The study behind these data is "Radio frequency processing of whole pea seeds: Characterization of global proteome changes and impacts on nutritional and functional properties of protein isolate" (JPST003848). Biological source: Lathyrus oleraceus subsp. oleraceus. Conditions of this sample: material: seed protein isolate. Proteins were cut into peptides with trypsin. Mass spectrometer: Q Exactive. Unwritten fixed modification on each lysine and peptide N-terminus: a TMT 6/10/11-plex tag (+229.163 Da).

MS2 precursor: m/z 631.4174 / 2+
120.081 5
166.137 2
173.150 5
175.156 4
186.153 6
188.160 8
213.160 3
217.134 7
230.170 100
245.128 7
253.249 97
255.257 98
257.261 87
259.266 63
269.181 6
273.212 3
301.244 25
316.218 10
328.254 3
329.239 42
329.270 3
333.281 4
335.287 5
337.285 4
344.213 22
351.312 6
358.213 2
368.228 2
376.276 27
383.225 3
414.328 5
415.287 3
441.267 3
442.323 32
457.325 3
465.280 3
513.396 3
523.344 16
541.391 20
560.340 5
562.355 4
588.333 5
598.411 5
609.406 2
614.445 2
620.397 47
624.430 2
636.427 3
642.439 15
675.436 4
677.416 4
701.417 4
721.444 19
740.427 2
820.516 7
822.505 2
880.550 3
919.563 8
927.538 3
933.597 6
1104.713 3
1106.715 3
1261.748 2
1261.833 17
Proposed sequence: VIVTPFK (99%)
Molecular formula: C56[13C]8H106N10[15N]2O13
Theoretical neutral mass: 1260.8211 Da
Share of listed intensity explained: 42%
Bonds covered: 6 of 6
From protein: Subtilisin-like protease SBT1.3 (KIW84_065493, A0A9D5AAG4)
Residues: 717-723
Species: Pisum sativum
Observed mass: 1260.820 Da
Order taken from the database: none
Explained peaks: imm(F) 120.081; whole tag 230.170; a1 301.244; b1 329.239; y1 376.276; a2 414.328; b2 442.323; a3 513.396; y2 523.344; b3 541.391; a4 614.445; y3 620.397; b4-H2O 624.430; b4 642.439; y4 721.444; y5 820.516; y6 933.597; precursor 1261.833